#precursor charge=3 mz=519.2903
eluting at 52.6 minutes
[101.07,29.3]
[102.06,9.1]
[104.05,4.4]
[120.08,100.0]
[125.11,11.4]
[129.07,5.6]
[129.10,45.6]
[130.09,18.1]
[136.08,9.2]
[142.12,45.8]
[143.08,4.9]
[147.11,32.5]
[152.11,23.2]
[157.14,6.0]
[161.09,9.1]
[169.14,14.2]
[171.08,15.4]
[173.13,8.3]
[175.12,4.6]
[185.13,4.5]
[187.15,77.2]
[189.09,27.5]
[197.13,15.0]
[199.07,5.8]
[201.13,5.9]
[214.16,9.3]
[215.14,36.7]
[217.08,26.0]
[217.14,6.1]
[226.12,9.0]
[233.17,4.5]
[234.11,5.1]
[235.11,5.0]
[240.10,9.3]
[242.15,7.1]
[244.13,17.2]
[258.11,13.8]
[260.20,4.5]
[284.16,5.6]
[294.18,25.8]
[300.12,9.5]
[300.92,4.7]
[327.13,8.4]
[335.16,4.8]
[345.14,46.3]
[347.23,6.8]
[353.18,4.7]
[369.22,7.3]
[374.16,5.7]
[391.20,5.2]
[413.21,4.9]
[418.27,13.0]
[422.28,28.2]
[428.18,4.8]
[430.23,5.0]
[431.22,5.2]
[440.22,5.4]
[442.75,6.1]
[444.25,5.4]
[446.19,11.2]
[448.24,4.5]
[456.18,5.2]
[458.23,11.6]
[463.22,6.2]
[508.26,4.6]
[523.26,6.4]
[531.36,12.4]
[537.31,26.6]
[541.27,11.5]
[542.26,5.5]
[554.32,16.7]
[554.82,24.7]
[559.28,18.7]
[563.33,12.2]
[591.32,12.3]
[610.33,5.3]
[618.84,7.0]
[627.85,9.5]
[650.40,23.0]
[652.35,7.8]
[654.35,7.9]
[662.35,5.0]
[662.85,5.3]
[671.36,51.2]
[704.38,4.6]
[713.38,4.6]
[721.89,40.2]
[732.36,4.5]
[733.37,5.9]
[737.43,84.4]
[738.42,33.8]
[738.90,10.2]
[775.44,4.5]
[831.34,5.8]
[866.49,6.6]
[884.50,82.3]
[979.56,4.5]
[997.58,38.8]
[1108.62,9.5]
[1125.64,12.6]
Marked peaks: y1 at 147.11; y2 at 294.18; y3 at 422.28; y4 at 537.31; y5 at 650.40; y6 at 737.43; y6 2+ at 369.22; y7 at 884.50; y7 2+ at 442.75; y8 at 997.58; y9 at 1125.64; y9 2+ at 563.33; y10 2+ at 627.85; y11 2+ at 671.36; y12 2+ at 721.89; b2 at 215.14; b4 at 431.22; b5 at 559.28; y1-H2O at 129.10; y1-NH3 at 130.09; y7-H2O at 866.49; y8-H2O at 979.56; y9-NH3 at 1108.62; y9-H2O 2+ at 554.32; y9-NH3 2+ at 554.82; y10-H2O 2+ at 618.84; y11-NH3 2+ at 662.85; y12-NH3 2+ at 713.38; b2-H2O at 197.13; b3-H2O at 284.16; b4-H2O at 413.21; b5-H2O at 541.27; b6-H2O at 654.35; a2 at 187.15; internal-TS-CO at 161.09; internal-TS-H2O at 171.08; internal-SL-CO at 173.13; internal-TS at 189.09; internal-SE-H2O at 199.07; internal-SL at 201.13; internal-QL-CO at 214.16; internal-SE at 217.08; internal-FS at 235.11; internal-EQ-H2O at 240.10; internal-QL at 242.15; internal-DK at 244.13; internal-EQ at 258.11; internal-SEQ-H2O at 327.13; internal-SEQ at 345.14; internal-DKF at 391.20; internal-SLDK at 444.25; internal-TSEQ at 446.19; internal-SEQL at 458.23; internal-FSLD at 463.22; Imm-Q at 101.07; Imm-E at 102.06; Imm-F at 120.08
Proposed peptide: LTSEQLFSLDKFK (confidence 0.99)
Formula: C72H114N16O22; Intensity explained: 77%; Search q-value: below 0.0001; Measured neutral mass: 1554.849 Da; Order taken from the database: none

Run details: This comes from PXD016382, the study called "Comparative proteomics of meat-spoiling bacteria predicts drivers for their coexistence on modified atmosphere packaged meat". Sample details: material: bacterial cells; medium: meat simulation medium; time: exponential growth phase. The sample was digested using trypsin. Mass spectrometer: Q Exactive HF-X. Fragmentation method: HCD.